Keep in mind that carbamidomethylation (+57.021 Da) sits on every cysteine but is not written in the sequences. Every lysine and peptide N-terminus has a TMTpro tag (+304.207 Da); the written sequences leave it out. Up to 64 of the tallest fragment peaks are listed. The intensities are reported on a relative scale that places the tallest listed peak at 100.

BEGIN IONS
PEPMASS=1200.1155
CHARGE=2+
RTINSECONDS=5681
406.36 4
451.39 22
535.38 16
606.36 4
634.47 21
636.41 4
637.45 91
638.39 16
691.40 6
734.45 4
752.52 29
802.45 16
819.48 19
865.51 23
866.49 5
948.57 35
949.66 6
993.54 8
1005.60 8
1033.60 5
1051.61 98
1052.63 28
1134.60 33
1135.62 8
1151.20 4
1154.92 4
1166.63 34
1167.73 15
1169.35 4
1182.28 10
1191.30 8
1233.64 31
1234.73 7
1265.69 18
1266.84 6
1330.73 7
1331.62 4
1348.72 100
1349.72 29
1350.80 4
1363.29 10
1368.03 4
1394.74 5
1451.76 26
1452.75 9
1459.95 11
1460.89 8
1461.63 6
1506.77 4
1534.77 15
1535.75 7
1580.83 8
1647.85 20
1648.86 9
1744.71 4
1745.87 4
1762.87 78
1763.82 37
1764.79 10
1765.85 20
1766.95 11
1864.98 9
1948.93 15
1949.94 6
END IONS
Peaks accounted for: {"451.39": "y1 +K", "637.45": "y3 +GE", "752.52": "y4 +D", "865.51": "y5 +L", "1051.61": "y6 +W", "1166.63": "y7 +D", "1265.69": "y8 +V", "1394.74": "y9 +E", "1451.76": "y10 +G", "1580.83": "y11 +E", "1765.85": "y13 +GQ", "1864.98": "y14 +V", "406.36": "b1 +T", "535.38": "b2 +E", "634.47": "b3 +V", "691.40": "b4 +G", "819.48": "b5 +Q", "948.57": "b6 +E", "1005.60": "b7 +G", "1134.60": "b8 +E", "1233.64": "b9 +V", "1348.72": "b10 +D", "1534.77": "b11 +W", "1647.85": "b12 +L", "1762.87": "b13 +D", "1948.93": "b15 +GE", "734.45": "y4-H2O", "1033.60": "y6-H2O", "802.45": "b5-NH3", "1330.73": "b10-H2O", "606.36": "a3", "1506.77": "a11", "1191.30": "parent-H2O++", "638.39": "y3 isotope", "866.49": "y5 isotope", "949.66": "b6 isotope", "1052.63": "y6 isotope", "1135.62": "b8 isotope", "1167.73": "y7 isotope", "1234.73": "b9 isotope", "1266.84": "y8 isotope", "1349.72": "b10 isotope", "1452.75": "y10 isotope", "1535.75": "b11 isotope", "1648.86": "b12 isotope", "1763.82": "b13 isotope", "1766.95": "y13 isotope", "1949.94": "b15 isotope"}
Best match: TEVGQEGEVDWLDGEK
Certainty: 99%
Modified residues: only the fixed ones; Elemental formula: C92[13C]14H165N21[15N]4O37; Explained intensity: 91%; Bond coverage: 14 of 15; Precursor neutral mass: 2398.216 Da

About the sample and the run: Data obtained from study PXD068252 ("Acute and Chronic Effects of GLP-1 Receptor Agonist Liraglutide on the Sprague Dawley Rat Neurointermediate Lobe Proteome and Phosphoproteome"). Sample organism: Rattus norvegicus. The sample: material: neurointermediate lobe of pituitary; strain: Sprague Dawley; fraction: 10. Protease used: trypsin. The spectra come from Orbitrap Fusion Lumos, and fragmentation was by CID. Fragment m/z values are accurate only to about 0.5.